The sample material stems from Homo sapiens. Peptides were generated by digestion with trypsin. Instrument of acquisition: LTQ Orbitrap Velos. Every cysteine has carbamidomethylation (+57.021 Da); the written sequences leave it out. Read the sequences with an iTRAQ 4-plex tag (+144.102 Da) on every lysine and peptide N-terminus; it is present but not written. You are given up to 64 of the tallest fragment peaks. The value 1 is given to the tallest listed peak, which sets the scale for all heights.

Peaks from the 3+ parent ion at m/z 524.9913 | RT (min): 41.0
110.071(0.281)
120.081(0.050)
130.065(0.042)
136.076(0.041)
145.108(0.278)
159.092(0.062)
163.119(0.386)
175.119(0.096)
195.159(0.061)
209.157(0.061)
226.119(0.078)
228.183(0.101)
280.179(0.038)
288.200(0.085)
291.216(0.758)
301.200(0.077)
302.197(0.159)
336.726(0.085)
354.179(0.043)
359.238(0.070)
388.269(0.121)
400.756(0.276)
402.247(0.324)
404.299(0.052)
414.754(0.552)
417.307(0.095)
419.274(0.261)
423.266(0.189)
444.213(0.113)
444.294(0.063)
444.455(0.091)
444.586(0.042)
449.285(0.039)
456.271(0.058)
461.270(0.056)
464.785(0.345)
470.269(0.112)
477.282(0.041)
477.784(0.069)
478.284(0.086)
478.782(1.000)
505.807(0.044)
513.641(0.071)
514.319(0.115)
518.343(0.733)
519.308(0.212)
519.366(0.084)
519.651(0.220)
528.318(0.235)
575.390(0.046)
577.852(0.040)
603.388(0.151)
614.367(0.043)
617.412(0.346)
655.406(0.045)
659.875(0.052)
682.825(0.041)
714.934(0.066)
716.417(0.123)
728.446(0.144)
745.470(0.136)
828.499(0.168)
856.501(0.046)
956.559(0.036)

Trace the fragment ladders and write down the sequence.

Precursor neutral mass is 1571.952 Da (m/z 524.9913, charge state 3+).

y ions read from the C-terminal end; the starting point is water plus a proton (19.018):
y1 291.216: +272.198 = K(+144.10)
y2 419.274: +128.058 = Q
y3 518.343: +99.069 = V
y4 617.412: +99.069 = V
y5 745.470: +128.058 = Q
End of the y ladder to MH+: 827.49 = residues left unassigned

The b series goes from the N-terminus, and its starting value is a proton (1.007):
b1 417.307: +416.300 = K(+144.10) with the terminal +144.10
b2 603.388: +186.081 = W
b4 828.499: +225.111 = tentatively P + Q, order unknown
b5 956.559: +128.060 = Q

From these steps alone: KW<225.111>QVVQK.

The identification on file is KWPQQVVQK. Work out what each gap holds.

225.111: PQ, 225.111 by calculation
The whole peptide comes to 1571.951 Da, against 1571.952 measured.

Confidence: 0.99
Annotated peaks: y1 (291.216), y2 (419.274), y3 (518.343), y4 (617.412), y5 (745.470), b1 (417.307), b1^2 (209.157), b2 (603.388), b2^2 (302.197), b4 (828.499), b4^2 (414.754), b5 (956.559), b5^2 (478.782), b6^2 (528.318), b7^2 (577.852), y2-NH3 (402.247), y5-NH3 (728.446), y6-NH3 (856.501), y7-NH3^2 (477.282), b5-NH3^2 (470.269), a2 (575.390), int(PQ) (226.119), int(PQQ) (354.179), Imm-W (159.092), cleaved tag (145.108)